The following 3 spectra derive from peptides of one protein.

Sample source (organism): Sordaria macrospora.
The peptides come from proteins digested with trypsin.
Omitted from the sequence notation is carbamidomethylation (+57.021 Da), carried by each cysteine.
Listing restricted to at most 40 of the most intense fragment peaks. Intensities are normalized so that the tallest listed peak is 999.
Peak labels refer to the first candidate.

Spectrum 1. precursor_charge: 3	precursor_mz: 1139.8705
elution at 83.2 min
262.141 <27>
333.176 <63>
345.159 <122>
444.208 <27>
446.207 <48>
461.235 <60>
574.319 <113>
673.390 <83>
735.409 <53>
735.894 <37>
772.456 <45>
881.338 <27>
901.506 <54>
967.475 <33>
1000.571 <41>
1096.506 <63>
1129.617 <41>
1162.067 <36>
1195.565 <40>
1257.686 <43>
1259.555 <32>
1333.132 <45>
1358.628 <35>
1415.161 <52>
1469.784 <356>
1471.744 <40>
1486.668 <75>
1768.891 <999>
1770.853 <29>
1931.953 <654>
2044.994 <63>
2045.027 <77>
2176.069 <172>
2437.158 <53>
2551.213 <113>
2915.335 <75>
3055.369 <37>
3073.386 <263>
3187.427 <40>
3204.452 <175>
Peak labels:
  262.141 y2 +DK
  333.176 y3 +A
  461.235 y4 +Q
  574.319 y5 +L
  673.390 y6 +V
  772.456 y7 +V
  901.506 y8 +E
  1000.571 y9 +V
  1129.617 y10 +E
  1257.686 y11 +K
  1469.784 y13 +PD
  735.409 y13(2+)
  1768.891 y16 +PSD
  1931.953 y17 +Y
  2045.027 y18 +I
  2176.069 y19 +M
  1162.067 y20(2+) +F
  2437.158 y21 +N
  2551.213 y22 +N
  1333.132 y23(2+) +N
  2915.335 y25 +SY
  3073.386 y27 +TG
  3204.452 y28 +M
  345.159 b3 +NVM
  446.207 b4 +T
  1486.668 b13
  444.208 y4-NH3
  3187.427 y28-NH3
Top hit: NVMTGSYNNNFMIYPSDPDKEVEVVLQADK
Confidence: 0.99
Next best: none

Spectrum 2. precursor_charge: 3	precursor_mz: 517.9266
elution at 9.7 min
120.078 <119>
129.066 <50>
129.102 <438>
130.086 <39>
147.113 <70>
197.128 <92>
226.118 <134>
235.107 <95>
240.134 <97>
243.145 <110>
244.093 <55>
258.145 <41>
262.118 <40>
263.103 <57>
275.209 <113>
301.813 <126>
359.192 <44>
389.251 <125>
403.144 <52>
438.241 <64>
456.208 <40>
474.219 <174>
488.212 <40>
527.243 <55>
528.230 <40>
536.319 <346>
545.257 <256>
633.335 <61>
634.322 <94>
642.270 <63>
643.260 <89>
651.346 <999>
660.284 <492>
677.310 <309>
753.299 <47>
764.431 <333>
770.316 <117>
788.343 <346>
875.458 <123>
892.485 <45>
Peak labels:
  147.113 y1 +K
  275.209 y2 +K
  389.251 y3 +N
  536.319 y4 +F
  651.346 y5 +D
  764.431 y6 +I
  892.485 y7 +Q
  258.145 b2 +KE
  359.192 b3 +T
  474.219 b4 +D
  545.257 b5 +A
  660.284 b6 +D
  788.343 b7 +Q
  129.102 y1-H2O
  130.086 y1-NH3
  633.335 y5-H2O
  634.322 y5-NH3
  875.458 y7-NH3
  240.134 b2-H2O
  456.208 b4-H2O
  527.243 b5-H2O
  528.230 b5-NH3
  642.270 b6-H2O
  643.260 b6-NH3
  235.107 int DF-CO
  243.145 int NK
  244.093 int DQ
  262.118 int FN
  263.103 int DF
  403.144 int TDAD
  120.078 Imm-F
Top hit: KETDADQIDFNKK
Confidence: 0.99
Next best: none

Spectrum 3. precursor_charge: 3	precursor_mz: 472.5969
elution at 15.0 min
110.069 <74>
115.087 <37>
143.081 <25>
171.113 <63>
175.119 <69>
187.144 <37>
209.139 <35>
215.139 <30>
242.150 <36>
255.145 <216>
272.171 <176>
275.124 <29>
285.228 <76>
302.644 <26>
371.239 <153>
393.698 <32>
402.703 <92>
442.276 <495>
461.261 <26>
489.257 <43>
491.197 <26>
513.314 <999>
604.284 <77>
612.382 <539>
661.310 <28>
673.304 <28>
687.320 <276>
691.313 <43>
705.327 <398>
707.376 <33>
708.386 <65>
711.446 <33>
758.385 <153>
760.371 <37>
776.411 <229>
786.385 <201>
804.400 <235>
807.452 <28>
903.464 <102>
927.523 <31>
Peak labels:
  175.119 y1 +R
  272.171 y2 +P
  371.239 y3 +V
  442.276 y4 +A
  513.314 y5 +A
  612.382 y6 +V
  711.446 y7 +V
  927.523 y9 +DT
  215.139 b2 +LT
  489.257 b4 +HH
  604.284 b5 +D
  302.644 b5(2+)
  705.327 b6 +T
  804.400 b7 +V
  402.703 b7(2+)
  903.464 b8 +V
  255.145 y2-NH3
  687.320 b6-H2O
  786.385 b7-H2O
  393.698 b7-H2O(2+)
  187.144 a2
  461.261 a4
  708.386 precursor(2+)
  115.087 int AA-CO
  143.081 int AA
  171.113 int VA
  242.150 int VAA
  275.124 int HH
  491.197 int THHD
  110.069 Imm-H
Top hit: LTHHDTVVAAVPR
Confidence: 0.99
Next best: none

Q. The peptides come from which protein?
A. Protein phosphatase PP2A regulatory subunit B (SMACR_04241, A0A8S8ZUE0).

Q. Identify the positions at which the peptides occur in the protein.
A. LTHHDTVVAAVPR (168-180), NVMTGSYNNNFMIYPSDPDKEVEVVLQADK (367-396), KETDADQIDFNKK (442-454).

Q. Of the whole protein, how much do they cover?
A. 56 of 481 residues; coverage 12%.